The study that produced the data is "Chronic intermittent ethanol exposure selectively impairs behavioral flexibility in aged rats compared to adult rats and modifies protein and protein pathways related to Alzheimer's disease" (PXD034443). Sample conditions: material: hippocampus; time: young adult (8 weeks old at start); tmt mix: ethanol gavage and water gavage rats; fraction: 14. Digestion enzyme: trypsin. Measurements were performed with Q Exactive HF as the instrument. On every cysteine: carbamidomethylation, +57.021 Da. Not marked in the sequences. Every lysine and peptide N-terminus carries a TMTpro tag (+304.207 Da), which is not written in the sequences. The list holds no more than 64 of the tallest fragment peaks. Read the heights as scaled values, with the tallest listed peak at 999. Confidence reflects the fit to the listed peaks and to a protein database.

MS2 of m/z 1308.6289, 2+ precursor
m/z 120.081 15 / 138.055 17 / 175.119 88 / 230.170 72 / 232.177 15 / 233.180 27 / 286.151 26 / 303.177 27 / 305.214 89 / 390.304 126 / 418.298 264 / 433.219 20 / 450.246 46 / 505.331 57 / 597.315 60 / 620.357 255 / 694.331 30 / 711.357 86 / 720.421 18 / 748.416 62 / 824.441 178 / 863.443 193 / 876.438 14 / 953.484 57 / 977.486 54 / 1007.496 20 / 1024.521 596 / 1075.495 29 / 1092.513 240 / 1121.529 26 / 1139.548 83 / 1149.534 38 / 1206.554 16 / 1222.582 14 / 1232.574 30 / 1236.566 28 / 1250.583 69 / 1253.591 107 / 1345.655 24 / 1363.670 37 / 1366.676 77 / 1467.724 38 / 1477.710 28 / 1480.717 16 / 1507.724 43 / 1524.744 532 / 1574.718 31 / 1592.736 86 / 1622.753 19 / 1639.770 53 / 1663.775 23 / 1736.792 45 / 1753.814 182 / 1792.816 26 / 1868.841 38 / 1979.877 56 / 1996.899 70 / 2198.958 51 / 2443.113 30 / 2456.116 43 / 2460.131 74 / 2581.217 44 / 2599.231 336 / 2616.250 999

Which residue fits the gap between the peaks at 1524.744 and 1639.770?
Observed difference: 115.026. Matching residue: aspartate (D). Residue mass: 115.027.

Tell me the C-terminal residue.
Arginine, written R.

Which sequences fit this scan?
ISDQDNDGTLNDAELNFFQR
Match probability: 99%

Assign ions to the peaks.
m/z 175.119: y1
m/z 303.177: y2
m/z 450.246: y3
m/z 597.315: y4
m/z 711.357: y5
m/z 824.441: y6
m/z 953.484: y7
m/z 1024.521: y8
m/z 1139.548: y9
m/z 1253.591: y10
m/z 1366.676: y11
m/z 1467.724: y12
m/z 1524.744: y13
m/z 1639.770: y14
m/z 1753.814: y15
m/z 1868.841: y16
m/z 1996.899: y17
m/z 2198.958: y19
m/z 418.298: b1
m/z 505.331: b2
m/z 620.357: b3
m/z 748.416: b4
m/z 863.443: b5
m/z 977.486: b6
m/z 1092.513: b7
m/z 1149.534: b8
m/z 1250.583: b9
m/z 1363.670: b10
m/z 1477.710: b11
m/z 1592.736: b12
m/z 1663.775: b13
m/z 1792.816: b14
m/z 286.151: y2-NH3
m/z 433.219: y3-NH3
m/z 694.331: y5-NH3
m/z 1007.496: y8-NH3
m/z 1121.529: y9-H2O
m/z 1236.566: y10-NH3
m/z 1507.724: y13-NH3
m/z 1622.753: y14-NH3
m/z 1736.792: y15-NH3
m/z 1979.877: y17-NH3
m/z 1075.495: b7-NH3
m/z 1232.574: b9-H2O
m/z 1345.655: b10-H2O
m/z 1574.718: b12-H2O
m/z 390.304: a1
m/z 720.421: a4
m/z 1222.582: a9
m/z 2616.250: precursor
m/z 120.081: immonium F
m/z 305.214: whole tag

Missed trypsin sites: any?
Missed sites: 0.

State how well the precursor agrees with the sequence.
The m/z calculates to 1308.6285, so the error is +0.3 ppm.